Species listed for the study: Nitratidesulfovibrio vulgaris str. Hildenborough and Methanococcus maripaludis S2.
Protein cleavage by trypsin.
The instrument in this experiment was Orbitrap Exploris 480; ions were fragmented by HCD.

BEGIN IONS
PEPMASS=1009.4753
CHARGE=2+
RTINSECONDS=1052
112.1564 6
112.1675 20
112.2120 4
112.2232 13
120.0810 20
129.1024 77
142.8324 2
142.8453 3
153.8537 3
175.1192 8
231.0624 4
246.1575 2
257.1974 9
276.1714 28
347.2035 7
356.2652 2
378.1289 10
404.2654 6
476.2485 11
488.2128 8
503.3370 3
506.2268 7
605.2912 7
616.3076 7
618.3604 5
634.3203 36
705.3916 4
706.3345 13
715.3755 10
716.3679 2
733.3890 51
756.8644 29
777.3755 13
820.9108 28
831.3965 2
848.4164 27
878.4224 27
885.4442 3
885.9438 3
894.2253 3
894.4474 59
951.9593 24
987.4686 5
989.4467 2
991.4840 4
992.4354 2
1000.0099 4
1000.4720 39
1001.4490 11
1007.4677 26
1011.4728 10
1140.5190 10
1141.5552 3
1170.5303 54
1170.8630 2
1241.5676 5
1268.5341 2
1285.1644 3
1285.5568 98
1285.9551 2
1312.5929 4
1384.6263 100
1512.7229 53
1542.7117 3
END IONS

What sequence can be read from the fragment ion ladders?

Precursor m/z = 1009.4753, charge = 2+, neutral mass = 2016.936 Da.

y-ion series, C-terminus onward, starting at 19.018 (water plus a proton):
y1 175.1192: +156.1014 = R
y2 246.1575: +71.0383 = A
y3 347.2035: +101.0460 = T
y4 476.2485: +129.0450 = E
y5 605.2912: +129.0427 = E
y6 706.3345: +101.0433 = T
y7 777.3755: +71.0410 = A
y8 878.4224: +101.0469 = T
y9 1007.4677: +129.0453 = E
y10 1170.5303: +163.0626 = Y
y11 1285.5568: +115.0265 = D
y12 1384.6263: +99.0695 = V
y13 1512.7229: +128.0966 = K
Going from the last y ion to the whole peptide (MH+): 505.22 = an unread stretch

Beginning at a proton (1.007), read the b ions from the N-terminus:
b2 231.0624: +230.0551 = perhaps D + D
b3 378.1289: +147.0665 = F
b4 506.2268: +128.0979 = K
b5 634.3203: +128.0935 = K
b6 733.3890: +99.0687 = V
b7 848.4164: +115.0274 = D
b8 1011.4728: +163.0564 = Y
b9 1140.5190: +129.0462 = E
b10 1241.5676: +101.0486 = T
b11 1312.5929: +71.0253 = A

From these steps alone: <gap 230.0551>FKKVDYETATEETAR.

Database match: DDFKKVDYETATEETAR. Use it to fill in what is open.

DD accounts for the 230.0551 gap (calc. 230.054).
Calculated mass 2016.928 Da; observed 2016.936 Da.

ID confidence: confident
Annotation: 120.0810 Imm-F | 175.1192 y(1) | 231.0624 b(2) | 246.1575 y(2) | 257.1974 internal-KK | 276.1714 internal-FK | 347.2035 y(3) | 356.2652 internal-KKV | 378.1289 b(3) | 404.2654 internal-FKK | 476.2485 y(4) | 488.2128 b(4)-H2O | 503.3370 internal-FKKV | 506.2268 b(4) | 605.2912 y(5) | 616.3076 b(5)-H2O | 634.3203 b(5) | 705.3916 a(6) | 706.3345 y(6) | 715.3755 b(6)-H2O | 716.3679 b(6)-NH3 | 733.3890 b(6) | 756.8644 y(13)(2+) | 777.3755 y(7) | 820.9108 y(14)(2+) | 831.3965 b(7)-NH3 | 848.4164 b(7) | 878.4224 y(8) | 885.4442 y(15)-H2O(2+) | 885.9438 y(15)-H2O(2+) M+1 | 894.4474 y(15)(2+) | 951.9593 y(16)(2+) | 989.4467 y(9)-H2O | 1000.4720 precursor-H2O(2+) | 1007.4677 y(9) | 1011.4728 b(8) | 1140.5190 b(9) | 1170.5303 y(10) | 1241.5676 b(10) | 1268.5341 y(11)-NH3 | 1285.5568 y(11) | 1312.5929 b(11) | 1384.6263 y(12) | 1512.7229 y(13) | 1542.7117 b(13)